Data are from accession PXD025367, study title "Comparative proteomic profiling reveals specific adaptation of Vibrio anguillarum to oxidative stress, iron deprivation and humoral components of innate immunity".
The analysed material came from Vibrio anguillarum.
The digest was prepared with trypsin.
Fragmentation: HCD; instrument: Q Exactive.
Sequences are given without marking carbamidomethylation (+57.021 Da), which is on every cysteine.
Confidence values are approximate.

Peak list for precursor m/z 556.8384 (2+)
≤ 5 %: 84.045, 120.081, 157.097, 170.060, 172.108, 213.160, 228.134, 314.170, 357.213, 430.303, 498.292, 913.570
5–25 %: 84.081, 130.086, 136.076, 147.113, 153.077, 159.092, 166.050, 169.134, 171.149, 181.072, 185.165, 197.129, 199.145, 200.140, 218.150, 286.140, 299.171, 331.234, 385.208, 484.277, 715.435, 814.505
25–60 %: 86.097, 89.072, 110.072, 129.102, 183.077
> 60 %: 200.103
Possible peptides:
#1 AQVVADVVIAK | 0.99
Formula: C50H89N13O15; Calculated mass: 1111.6601 Da; Precursor error: +1.9 ppm; Explained intensity: 67%; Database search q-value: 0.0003; Measured neutral mass: 1111.662 Da
Peak annotations:
- 200.10: b(2)
- 183.08: b(2)-NH3
- 86.10: Imm-L/I
- 129.10: y(1)-H2O
- 147.11: y(1)
- 84.08: Imm-K-NH3
- 299.17: b(3)
- 385.21: internal VVAD
- 286.14: internal VAD
- 331.23: y(3)
- 218.15: y(2)
- 130.09: y(1)-NH3
- 171.15: internal VV-CO
- 200.14: y(2)-H2O
- 199.15: internal VV
- 185.17: internal VI-CO
- 814.51: y(8)
- 715.44: y(7)
- 430.30: y(4)
- 172.11: a(2)
- 84.05: Imm-Q-NH3
- 213.16: internal VI
- 913.57: y(9)
- 228.13: internal QV
- 314.17: internal DVV